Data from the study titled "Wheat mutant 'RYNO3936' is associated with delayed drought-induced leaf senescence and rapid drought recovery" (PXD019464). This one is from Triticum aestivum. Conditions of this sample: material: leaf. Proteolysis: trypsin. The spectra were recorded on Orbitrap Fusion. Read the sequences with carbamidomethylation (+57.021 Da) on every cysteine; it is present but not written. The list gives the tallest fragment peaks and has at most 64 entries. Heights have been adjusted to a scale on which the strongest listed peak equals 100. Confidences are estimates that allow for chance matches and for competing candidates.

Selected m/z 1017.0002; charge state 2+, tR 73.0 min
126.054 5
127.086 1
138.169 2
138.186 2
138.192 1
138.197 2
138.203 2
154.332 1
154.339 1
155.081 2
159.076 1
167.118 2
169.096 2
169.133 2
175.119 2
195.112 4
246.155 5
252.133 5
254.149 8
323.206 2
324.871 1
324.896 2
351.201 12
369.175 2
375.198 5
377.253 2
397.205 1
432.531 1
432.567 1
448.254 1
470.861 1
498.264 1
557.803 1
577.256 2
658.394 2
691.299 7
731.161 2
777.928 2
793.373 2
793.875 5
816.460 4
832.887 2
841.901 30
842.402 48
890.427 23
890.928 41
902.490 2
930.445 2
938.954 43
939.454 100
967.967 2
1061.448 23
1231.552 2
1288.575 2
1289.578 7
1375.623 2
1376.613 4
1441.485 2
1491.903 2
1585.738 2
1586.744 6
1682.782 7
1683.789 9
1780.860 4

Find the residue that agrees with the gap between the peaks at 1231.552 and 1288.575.
Difference 57.023, in line with glycine (G) (residue mass 57.021).

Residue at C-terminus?
R, arginine.

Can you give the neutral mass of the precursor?
From (m/z − 1.00728) × 2 we get 2031.986 Da.

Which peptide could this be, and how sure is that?
VGPPPPLSGGLPGTDNSDEAR (confident, 99%)

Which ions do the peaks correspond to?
{"175.119": "y1", "246.155": "y2", "252.133": "int(GPP)", "254.149": "b3", "323.206": "a4", "351.201": "b4", "375.198": "y3", "448.254": "b5", "577.256": "y5", "658.394": "b7", "691.299": "y6", "793.373": "y16(2+)", "841.901": "y17(2+)", "842.402": "y17(2+) M+1", "890.427": "y18(2+)", "890.928": "y18(2+) M+1", "930.445": "y19-NH3(2+)", "938.954": "y19(2+)", "1061.448": "y10", "1231.552": "y12", "1288.575": "y13", "1585.738": "y16", "1682.782": "y17", "1683.789": "y17 M+1"}